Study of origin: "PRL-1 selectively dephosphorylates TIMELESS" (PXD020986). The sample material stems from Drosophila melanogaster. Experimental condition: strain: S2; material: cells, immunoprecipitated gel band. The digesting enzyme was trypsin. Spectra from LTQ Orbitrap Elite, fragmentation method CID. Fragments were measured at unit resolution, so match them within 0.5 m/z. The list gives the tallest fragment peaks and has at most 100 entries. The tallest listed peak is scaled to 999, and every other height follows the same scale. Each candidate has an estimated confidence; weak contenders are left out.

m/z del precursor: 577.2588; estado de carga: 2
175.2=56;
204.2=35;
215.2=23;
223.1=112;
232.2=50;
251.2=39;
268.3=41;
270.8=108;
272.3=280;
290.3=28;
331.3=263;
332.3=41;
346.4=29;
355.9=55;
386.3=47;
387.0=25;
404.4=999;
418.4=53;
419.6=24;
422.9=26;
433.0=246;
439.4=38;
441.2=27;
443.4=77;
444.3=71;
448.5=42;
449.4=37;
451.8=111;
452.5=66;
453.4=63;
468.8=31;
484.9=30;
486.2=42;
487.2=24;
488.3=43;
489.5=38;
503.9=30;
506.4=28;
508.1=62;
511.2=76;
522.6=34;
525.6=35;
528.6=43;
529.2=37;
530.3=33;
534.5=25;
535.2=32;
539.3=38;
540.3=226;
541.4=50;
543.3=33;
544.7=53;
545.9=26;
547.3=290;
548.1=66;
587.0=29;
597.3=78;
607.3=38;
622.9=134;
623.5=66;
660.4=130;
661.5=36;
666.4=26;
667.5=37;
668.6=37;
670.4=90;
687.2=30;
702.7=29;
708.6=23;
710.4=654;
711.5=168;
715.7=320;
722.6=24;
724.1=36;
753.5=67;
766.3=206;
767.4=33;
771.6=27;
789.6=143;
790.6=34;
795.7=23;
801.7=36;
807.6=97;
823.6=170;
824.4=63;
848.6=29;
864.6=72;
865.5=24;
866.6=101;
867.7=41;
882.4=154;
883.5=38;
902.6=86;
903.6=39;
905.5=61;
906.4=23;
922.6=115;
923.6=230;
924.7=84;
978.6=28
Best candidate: C[Carbamidomethyl]AVLYC[Carbamidomethyl]DPR
Certainty: confident
Calculated mass: 1152.5056 Da; Explained intensity: 30%; Observed mass: 1152.503 Da; Stretches of unproven order: C1-A2, C6-D7
Peak annotations: y1 at 175.2 | y2 at 272.3 | y4 at 547.3 | y5 at 710.4 | y6 at 823.6 | y7 at 922.6 | b2 at 232.2 | b3 at 331.3 | b5 at 607.3 | b7 at 882.4 | y7-NH3 at 905.5 | a2 at 204.2 | y4 iso1 at 548.1 | y5 iso1 at 711.5 | y6 iso1 at 824.4 | b7 iso1 at 883.5 | y7-NH3 iso1 at 906.4